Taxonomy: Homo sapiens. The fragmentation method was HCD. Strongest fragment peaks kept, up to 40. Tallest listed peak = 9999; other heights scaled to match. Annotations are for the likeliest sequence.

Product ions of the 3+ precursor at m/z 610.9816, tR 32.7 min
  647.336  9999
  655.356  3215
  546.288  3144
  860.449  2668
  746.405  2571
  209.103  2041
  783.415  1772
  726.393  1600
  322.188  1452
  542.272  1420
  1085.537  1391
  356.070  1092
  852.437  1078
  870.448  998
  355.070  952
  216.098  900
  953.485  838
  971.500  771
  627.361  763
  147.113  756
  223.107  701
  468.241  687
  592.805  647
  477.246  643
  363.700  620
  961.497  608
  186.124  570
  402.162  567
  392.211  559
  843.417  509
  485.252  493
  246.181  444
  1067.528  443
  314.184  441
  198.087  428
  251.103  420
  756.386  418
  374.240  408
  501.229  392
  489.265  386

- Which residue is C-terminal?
  K = lysine.

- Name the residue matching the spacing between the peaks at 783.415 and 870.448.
  Here the gap is 87.033, a match for serine (S) with its residue mass of 87.032.

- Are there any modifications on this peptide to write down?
  No modifications to list.

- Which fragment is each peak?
  y1: 147.113
y2: 246.181
y3: 374.240
y4: 489.265
y5: 546.288
y6: 647.336
y7: 746.405
y8: 860.449
y9: 961.497
b2: 209.103
b3: 322.188
b4: 485.252
b5: 542.272
b6: 655.356
b7: 726.393
b7++: 363.700
b8: 783.415
b8++: 392.211
b9: 870.448
b10: 971.500
b11: 1085.537
b12++: 592.805
y8-NH3: 843.417
b9-H2O: 852.437
b10-H2O: 953.485
b10-H2O++: 477.246
b11-H2O: 1067.528
a6: 627.361
internal TN-H2O: 198.087
internal TN: 216.098
internal TGDQ: 402.162

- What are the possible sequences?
  1) AHLYGIAGSTNVTGDQVK 0.99

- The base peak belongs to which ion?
  Peak m/z 647.336 -> y6: the last 6 residues (TGDQVK), charge 1+.

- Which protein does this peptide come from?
  Fructose-1,6-bisphosphatase 1 (FBP1, P09467), residues 55 to 72.

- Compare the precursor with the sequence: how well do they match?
  m/z (calc) = 610.9830; error = -2.3 ppm.

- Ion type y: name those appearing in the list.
  y1, y2, y3, y4, y5, y6, y7, y8 and y9.